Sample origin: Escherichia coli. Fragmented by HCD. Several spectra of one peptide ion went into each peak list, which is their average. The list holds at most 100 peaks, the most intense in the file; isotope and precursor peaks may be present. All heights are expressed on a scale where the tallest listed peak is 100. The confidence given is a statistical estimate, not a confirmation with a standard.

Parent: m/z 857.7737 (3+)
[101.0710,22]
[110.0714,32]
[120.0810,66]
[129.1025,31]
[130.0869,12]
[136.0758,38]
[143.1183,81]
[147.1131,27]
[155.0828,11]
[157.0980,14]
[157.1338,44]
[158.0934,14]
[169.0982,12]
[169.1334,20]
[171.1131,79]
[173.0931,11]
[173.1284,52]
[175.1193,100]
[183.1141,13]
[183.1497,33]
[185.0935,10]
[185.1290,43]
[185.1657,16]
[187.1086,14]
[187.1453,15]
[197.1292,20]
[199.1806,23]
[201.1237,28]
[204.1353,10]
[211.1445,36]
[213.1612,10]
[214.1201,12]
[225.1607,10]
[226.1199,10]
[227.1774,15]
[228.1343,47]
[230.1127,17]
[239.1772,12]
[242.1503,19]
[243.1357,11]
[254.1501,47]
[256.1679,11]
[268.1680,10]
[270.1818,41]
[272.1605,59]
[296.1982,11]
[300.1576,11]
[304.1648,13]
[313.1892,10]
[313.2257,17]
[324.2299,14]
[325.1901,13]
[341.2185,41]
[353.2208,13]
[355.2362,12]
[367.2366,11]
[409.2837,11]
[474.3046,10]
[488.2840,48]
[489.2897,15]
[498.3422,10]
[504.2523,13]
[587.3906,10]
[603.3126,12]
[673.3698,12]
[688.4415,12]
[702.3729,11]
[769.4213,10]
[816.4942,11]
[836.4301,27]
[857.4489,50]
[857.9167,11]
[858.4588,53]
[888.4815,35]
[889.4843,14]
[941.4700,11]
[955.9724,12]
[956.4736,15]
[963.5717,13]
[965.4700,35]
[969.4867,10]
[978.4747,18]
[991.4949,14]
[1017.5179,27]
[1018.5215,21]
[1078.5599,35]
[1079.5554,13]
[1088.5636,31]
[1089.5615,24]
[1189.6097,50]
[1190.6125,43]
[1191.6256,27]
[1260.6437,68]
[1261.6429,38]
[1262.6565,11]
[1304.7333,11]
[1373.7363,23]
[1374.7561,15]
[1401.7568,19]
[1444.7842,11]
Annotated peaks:
y1	175.1193
a2	143.1183
b2	171.1131
immonium F	120.0810
b3	272.1605
b3-H2O	254.1501
immonium Q	101.0710
y1-NH3	158.0934
y8	963.5717
b4-H2O	353.2208
int. PVQ	325.1901
y6	688.4415
y7	816.4942
y4	474.3046
y5	587.3906
Candidates, best first:
- GITVNPVQSTITEETFQTLLVSR, carrying a potassium ion in place of a proton (+37.956 Da) at an undetermined site (high)
Protein: Glycine betaine/proline betaine-binding periplasmic protein (proX, P0AFM2)
Position in protein: 28-50
Taxon: Escherichia coli